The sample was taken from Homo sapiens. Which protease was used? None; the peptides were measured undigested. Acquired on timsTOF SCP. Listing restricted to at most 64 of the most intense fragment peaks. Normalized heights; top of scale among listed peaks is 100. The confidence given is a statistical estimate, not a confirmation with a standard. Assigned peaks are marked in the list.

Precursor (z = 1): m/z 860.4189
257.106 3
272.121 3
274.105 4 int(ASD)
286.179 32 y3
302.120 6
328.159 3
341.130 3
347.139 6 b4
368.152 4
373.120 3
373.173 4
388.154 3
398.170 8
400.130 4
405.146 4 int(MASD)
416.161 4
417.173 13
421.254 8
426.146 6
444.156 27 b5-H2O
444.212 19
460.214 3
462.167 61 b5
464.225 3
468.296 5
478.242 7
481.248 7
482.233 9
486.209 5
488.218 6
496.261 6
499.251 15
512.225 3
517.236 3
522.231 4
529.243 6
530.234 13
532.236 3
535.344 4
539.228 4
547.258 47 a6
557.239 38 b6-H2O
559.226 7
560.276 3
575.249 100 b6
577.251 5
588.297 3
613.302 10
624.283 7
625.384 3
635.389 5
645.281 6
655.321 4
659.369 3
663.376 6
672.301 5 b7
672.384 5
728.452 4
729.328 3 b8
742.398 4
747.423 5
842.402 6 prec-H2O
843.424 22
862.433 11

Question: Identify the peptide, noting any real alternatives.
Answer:
1) GMASDIPGL | 90%